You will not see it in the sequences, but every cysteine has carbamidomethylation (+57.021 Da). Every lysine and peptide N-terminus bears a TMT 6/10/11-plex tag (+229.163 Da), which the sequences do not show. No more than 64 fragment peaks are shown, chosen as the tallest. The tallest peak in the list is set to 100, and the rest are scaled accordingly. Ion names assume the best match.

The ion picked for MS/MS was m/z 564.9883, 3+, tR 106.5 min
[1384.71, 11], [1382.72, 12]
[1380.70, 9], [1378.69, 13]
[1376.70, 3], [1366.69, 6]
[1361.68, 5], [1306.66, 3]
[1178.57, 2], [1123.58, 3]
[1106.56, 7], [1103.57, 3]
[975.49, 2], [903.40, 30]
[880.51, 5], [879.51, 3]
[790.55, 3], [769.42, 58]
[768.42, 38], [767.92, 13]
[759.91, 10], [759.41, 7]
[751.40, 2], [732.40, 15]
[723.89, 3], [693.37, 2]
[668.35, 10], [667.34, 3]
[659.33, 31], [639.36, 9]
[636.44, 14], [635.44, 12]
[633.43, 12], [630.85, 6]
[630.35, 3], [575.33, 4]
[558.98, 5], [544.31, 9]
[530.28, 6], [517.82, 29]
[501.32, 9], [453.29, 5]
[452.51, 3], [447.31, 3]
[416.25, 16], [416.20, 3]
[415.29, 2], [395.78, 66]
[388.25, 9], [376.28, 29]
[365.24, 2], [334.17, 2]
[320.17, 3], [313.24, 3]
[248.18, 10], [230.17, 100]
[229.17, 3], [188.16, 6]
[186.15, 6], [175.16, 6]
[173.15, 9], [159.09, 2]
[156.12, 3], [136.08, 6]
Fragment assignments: 376.28 (y1), 790.55 (y3), 395.78 (y3^2), 453.29 (y4^2), 517.82 (y5^2), 575.33 (y6^2), 639.36 (y7^2), 416.25 (b1), 544.31 (b2), 659.33 (b3), 903.40 (b5), 630.35 (y7-H2O^2), 630.85 (y7-NH3^2), 388.25 (a1), 558.98 (precursor-H2O^3), 159.09 (Imm-W), 230.17 (cleaved tag)
Candidate: WQDEDGKK - 99%
PTMs: only the fixed ones
Calculated monoisotopic mass: 1691.9451 Da
Precursor mass error: -1.2 ppm
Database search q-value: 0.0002
Species: Homo sapiens

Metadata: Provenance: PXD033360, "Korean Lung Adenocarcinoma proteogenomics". Source species: Homo sapiens. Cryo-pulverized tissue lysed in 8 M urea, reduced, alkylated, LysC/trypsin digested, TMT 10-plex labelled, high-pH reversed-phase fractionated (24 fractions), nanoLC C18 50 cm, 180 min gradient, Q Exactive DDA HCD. Recorded for this sample: material: lung tissue; clinical group: never-smoker lung adenocarcinoma without EGFR or ALK alteration; extract: tryptic peptides, high-pH reversed-phase fraction, global proteome; fraction: 17. Peptides were produced with trypsin as the protease. Instrument: Q Exactive; fragmentation: HCD.